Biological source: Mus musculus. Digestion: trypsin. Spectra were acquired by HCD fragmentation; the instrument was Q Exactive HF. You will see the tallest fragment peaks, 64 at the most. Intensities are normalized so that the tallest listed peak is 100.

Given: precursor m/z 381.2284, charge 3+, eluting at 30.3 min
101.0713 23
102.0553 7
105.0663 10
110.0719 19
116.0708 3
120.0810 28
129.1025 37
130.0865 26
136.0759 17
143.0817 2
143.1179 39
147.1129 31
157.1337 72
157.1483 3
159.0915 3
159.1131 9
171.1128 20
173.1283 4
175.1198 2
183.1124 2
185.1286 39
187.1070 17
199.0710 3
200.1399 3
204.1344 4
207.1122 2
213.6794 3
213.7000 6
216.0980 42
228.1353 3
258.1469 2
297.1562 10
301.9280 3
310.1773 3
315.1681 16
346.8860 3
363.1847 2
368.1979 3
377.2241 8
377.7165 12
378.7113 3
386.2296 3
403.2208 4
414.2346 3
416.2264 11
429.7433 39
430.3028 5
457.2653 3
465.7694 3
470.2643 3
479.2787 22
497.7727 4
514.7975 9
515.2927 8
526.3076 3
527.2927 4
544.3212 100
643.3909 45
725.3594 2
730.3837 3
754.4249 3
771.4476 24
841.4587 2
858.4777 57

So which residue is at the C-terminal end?
Lysine (K).

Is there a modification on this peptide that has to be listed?
No modification to report.

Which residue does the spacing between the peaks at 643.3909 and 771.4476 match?
The gap equals 128.0567 and corresponds to glutamine (Q), which has a residue mass of 128.0586.

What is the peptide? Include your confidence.
- LAVSQVPRSGK (0.99)

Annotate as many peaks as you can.
101.0713 is imm. Q, 129.1025 is y(1)-H2O, 130.0865 is y(1)-NH3, 143.1179 is internal AV-CO, 147.1129 is y(1), 157.1337 is a(2), 171.1128 is internal AV, 185.1286 is b(2), 187.1070 is y(2)-NH3, 200.1399 is internal QV-CO, 204.1344 is y(2), 216.0980 is internal SQ, 228.1353 is internal QV, 258.1469 is internal AVS, 297.1562 is internal VSQ-H2O, 315.1681 is internal VSQ, 377.2241 is y(7)-H2O²⁺, 377.7165 is y(7)-NH3²⁺, 386.2296 is y(7)²⁺, 414.2346 is internal VSQV, 429.7433 is y(8)²⁺, 479.2787 is y(9)²⁺, 514.7975 is y(10)²⁺, 526.3076 is y(5)-H2O, 527.2927 is y(5)-NH3, 544.3212 is y(5), 643.3909 is y(6), 754.4249 is y(7)-NH3, 771.4476 is y(7), 841.4587 is y(8)-NH3, 858.4777 is y(8)